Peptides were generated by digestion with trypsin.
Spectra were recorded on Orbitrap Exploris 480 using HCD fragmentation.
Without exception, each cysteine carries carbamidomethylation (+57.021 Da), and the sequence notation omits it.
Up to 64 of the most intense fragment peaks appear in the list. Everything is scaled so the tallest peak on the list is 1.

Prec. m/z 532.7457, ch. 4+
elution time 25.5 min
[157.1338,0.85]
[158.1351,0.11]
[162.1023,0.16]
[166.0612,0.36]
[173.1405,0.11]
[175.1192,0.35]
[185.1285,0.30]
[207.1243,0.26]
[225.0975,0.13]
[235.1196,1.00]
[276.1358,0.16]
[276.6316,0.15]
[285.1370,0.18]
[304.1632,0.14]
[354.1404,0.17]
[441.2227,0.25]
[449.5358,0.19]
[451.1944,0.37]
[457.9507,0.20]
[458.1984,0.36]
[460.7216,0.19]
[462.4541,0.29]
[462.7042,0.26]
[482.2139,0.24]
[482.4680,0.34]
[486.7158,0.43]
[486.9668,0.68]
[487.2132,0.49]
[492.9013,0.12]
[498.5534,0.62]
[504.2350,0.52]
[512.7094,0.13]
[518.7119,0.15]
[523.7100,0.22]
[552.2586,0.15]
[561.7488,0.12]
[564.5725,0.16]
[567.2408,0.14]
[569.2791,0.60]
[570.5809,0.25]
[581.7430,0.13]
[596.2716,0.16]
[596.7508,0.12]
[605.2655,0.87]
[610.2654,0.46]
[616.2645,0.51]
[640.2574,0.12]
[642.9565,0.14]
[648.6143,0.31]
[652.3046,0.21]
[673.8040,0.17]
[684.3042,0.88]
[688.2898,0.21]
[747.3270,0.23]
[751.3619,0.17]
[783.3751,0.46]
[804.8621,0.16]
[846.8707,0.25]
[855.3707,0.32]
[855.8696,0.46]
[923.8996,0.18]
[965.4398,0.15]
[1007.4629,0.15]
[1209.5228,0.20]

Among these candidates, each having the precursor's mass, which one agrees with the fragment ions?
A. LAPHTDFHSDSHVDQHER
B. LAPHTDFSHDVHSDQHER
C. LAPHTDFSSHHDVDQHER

LAPHTDFHSDSHVDQHER, choice A. For the b and y ions, the match counts are 22 for A, 18 for B and 16 for C.

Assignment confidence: 99%
Matched peaks: 157.1338 is a2, 158.1351 is a2 isotope, 175.1192 is y1, 185.1285 is b2, 207.1243 is internal-PH-CO, 225.0975 is internal-HS, 235.1196 is internal-PH, 276.1358 is y4-H2O 2+, 276.6316 is y4-NH3 2+, 285.1370 is internal-FH, 304.1632 is y2, 354.1404 is internal-HTD, 441.2227 is y3, 449.5358 is y11 3+, 451.1944 is internal-PHTD, 460.7216 is y7 2+, 462.4541 is y15 4+, 462.7042 is y15 4+ isotope, 486.7158 is y16 4+, 486.9668 is y16 4+ isotope, 487.2132 is y16 4+ 2nd isotope, 498.5534 is y12 3+, 504.2350 is y8 2+, 552.2586 is y4-NH3, 561.7488 is y9 2+, 569.2791 is y4, 570.5809 is y14 3+, 596.2716 is y10-H2O 2+, 596.7508 is y10-NH3 2+, 605.2655 is y10 2+, 616.2645 is y15 3+, 648.6143 is y16 3+, 673.8040 is y11 2+, 684.3042 is y5, 747.3270 is y12 2+, 783.3751 is y6, 855.3707 is y14 2+, 855.8696 is y14 2+ isotope, 923.8996 is y15 2+, 1007.4629 is y8, 1209.5228 is y10